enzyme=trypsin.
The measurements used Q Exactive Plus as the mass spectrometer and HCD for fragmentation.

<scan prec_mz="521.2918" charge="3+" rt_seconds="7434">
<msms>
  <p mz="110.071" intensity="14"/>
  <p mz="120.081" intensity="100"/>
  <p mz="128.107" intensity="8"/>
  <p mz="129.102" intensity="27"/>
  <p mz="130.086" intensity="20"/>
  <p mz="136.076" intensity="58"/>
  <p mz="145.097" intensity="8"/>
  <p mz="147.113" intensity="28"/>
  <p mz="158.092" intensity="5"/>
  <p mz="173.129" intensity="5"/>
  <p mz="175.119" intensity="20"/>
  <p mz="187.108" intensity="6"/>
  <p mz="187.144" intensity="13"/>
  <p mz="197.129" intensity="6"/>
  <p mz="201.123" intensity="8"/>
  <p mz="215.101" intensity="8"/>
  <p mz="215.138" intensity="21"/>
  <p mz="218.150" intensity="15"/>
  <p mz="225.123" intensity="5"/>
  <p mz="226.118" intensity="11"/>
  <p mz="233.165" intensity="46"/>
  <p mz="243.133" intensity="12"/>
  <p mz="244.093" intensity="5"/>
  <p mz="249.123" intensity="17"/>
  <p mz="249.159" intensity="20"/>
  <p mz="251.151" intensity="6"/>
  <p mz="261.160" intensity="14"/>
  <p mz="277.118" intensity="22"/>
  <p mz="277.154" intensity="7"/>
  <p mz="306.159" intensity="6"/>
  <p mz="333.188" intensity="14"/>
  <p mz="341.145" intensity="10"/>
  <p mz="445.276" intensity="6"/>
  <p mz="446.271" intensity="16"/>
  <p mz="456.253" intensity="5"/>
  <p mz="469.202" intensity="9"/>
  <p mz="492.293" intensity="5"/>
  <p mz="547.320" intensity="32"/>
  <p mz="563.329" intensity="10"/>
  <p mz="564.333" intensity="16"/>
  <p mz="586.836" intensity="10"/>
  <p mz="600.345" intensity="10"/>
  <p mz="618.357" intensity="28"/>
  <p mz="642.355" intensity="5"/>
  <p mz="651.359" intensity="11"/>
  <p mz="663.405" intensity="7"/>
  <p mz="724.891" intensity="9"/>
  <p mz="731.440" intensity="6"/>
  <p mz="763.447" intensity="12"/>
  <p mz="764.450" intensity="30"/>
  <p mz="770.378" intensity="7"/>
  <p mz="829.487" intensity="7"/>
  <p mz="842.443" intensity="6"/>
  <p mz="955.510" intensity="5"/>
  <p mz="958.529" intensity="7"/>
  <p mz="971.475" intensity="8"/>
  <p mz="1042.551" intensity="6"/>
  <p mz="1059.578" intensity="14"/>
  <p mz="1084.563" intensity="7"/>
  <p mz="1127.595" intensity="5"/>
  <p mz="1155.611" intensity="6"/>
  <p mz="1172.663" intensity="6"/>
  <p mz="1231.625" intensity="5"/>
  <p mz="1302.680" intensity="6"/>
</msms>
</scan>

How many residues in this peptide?
The peptide has 13 residues.

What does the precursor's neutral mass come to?
That works out to 1560.854 Da: (m/z − 1.00728) × 3.

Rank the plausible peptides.
IFELTELRDNLAK - almost certain, 99%

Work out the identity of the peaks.
120.081 F immonium
129.102 y1-H2O
130.086 y1-NH3
147.113 y1
201.123 y2-NH3
218.150 y2
233.165 a2
261.160 b2
445.276 y4
586.836 y10++
642.355 y11-H2O++
651.359 y11++
724.891 y12++
829.487 y7
958.529 y8
1042.551 y9-NH3
1059.578 y9
1172.663 y10
1231.625 b10

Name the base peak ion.
The signal at m/z 120.081 corresponds to F immonium, namely the immonium ion of phenylalanine.

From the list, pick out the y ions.
y1, y2, y4, y7, y8, y9, y10, y11 and y12.

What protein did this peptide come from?
Homer protein homolog 1 (Homer1, Q9Z2Y3), residues 349 to 361.

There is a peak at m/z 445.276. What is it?
m/z 445.276, ion y4, the last 4 residues (NLAK), charge 1+.